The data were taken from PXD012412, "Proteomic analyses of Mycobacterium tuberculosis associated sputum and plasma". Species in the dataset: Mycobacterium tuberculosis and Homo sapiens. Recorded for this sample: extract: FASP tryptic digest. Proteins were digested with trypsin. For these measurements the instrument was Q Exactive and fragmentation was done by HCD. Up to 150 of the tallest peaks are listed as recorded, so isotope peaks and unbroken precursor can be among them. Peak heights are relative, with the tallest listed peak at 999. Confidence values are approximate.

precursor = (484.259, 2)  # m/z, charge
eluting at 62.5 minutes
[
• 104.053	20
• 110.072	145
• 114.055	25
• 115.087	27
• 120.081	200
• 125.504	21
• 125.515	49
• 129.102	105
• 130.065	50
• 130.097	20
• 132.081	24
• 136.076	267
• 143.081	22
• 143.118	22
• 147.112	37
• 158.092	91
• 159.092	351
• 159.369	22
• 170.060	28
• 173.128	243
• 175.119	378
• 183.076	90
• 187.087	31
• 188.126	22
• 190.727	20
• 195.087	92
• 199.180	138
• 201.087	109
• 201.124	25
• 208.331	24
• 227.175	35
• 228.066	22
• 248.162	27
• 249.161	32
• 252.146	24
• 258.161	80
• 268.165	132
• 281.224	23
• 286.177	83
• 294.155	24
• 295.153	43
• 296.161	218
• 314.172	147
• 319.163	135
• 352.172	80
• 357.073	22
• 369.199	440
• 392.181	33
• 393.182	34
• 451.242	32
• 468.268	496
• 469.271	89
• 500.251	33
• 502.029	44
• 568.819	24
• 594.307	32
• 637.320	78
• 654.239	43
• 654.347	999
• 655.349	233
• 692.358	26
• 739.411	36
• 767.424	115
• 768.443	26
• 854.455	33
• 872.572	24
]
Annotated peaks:
ion	m/z
H immonium	110.072
b1	114.055
y1-NH3	158.092
W immonium	159.092
int. SI-CO	173.128
y1	175.119
b2-H2O	183.076
int. GH	195.087
b2	201.087
int. SI	201.124
a3	286.177
int. VGH	294.155
y2-NH3	295.153
b3-H2O	296.161
b3	314.172
y5-NH3(2+)	319.163
y3-NH3	352.172
y3	369.199
y4-NH3	451.242
y4	468.268
y4 isotope	469.271
b4	500.251
y5-NH3	637.320
y5	654.347
y5 isotope	655.349
y6	767.424
y7	854.455
Candidate: [Acetyl]-ASIWVGHR - 0.99
Modified residues: acetylation on the N-terminus; Chemical formula: C44H66N14O11; Theoretical neutral mass: 966.5035 Da; Matched intensity: 72%; Precursor neutral mass: 966.503 Da; Stretches of unproven order: G6-H7